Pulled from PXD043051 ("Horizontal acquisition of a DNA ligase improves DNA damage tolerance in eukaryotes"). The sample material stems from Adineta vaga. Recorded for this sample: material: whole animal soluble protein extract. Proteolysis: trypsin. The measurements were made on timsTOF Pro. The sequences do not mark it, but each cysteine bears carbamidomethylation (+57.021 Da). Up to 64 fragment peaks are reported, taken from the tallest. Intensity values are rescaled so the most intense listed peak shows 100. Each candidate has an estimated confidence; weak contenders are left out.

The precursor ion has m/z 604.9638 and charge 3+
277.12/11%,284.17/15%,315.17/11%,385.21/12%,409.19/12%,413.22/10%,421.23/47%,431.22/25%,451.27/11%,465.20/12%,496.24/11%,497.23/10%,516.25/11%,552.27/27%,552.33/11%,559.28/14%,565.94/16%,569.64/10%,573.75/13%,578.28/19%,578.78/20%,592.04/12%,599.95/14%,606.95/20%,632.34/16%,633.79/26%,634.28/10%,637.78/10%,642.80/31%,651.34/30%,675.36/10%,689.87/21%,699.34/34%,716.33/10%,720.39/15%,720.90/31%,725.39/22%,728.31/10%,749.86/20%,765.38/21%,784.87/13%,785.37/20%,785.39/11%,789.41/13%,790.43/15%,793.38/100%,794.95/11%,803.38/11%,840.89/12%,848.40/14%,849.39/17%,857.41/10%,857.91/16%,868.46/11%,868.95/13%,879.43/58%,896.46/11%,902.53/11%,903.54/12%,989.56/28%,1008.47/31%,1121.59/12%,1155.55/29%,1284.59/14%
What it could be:
* VQSTIEFENNVMHHK [high]
Modified residues: none
Calculated monoisotopic mass: 1811.8625 Da
Precursor mass error: +3.9 ppm
Intensity explained: 54%
Cleavages seen: 13 of 14
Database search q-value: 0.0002
Measured neutral mass: 1811.870 Da
Residues whose order the peaks leave open: H14-K15
Assignments: 793.38 (y13²⁺) | 879.43 (y7) | 421.23 (y3) | 699.34 (y11²⁺) | 642.80 (y10²⁺) | 1008.47 (y8) | 651.34 (y5) | 1155.55 (y9) | 552.27 (y4) | 633.79 (y10-H2O²⁺) | 431.22 (int. STIE) | 765.38 (y6) | 578.78 (y9²⁺ isotope) | 785.37 (y13-NH3²⁺ isotope) | 749.86 (y12²⁺) | 578.28 (y9²⁺) | 857.91 (y14²⁺ isotope) | 284.17 (y2) | 1284.59 (y10) | 848.40 (y14-H2O²⁺) | 784.87 (y13-NH3²⁺) | 315.17 (b3) | 634.28 (y10-NH3²⁺) | 857.41 (y14²⁺)